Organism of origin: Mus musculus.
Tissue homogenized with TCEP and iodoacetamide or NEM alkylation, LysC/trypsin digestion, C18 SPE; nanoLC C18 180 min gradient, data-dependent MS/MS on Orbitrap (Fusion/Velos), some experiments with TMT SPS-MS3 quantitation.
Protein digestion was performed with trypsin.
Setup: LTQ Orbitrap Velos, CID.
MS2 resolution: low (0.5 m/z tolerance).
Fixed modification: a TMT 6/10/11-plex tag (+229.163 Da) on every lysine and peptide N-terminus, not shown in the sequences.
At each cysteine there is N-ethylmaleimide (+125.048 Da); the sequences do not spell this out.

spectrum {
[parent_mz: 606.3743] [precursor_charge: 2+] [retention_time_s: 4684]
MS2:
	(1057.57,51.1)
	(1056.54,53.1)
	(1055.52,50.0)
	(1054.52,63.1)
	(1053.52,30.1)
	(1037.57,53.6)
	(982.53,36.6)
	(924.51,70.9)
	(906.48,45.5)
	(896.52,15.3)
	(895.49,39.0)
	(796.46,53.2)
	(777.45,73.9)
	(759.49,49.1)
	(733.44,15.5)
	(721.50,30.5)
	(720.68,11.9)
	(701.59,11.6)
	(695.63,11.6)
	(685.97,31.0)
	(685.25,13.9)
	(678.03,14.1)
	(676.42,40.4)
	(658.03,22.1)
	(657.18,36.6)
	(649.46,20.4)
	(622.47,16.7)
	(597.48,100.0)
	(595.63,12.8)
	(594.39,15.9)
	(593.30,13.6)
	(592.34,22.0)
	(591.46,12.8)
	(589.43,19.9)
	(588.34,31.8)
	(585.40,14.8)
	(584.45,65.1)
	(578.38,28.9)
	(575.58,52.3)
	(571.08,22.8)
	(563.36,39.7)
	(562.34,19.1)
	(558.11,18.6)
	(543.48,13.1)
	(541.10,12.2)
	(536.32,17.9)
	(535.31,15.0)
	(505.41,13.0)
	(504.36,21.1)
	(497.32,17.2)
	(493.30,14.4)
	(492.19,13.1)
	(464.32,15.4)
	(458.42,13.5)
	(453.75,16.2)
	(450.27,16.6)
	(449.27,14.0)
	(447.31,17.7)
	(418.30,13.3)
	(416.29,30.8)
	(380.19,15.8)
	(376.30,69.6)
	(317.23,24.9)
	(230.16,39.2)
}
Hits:
#1 SVFLTFLR (almost certain, 99%)
Modifications: only the fixed ones; Formula: C56[13C]4H95N12[15N]O13; Monoisotopic mass: 1210.7277 Da; Precursor mass error: +5.2 ppm; Explained intensity: 37%; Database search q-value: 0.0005; Protein: Activating signal cointegrator 1 complex subunit 2 (Ascc2, Q91WR3); Measured neutral mass: 1210.734 Da
Peak identities:
- b1, 317.23
- b2, 416.29
- a3, 535.31
- y4, 536.32
- b3, 563.36
- parent-H2O 2+, 597.48
- y5, 649.46
- b4, 676.42
- b5-H2O, 759.49
- b5, 777.45
- y6, 796.46
- y7, 895.49
- y7 M+1, 896.52
- b6-H2O, 906.48
- b6, 924.51
- b7, 1037.57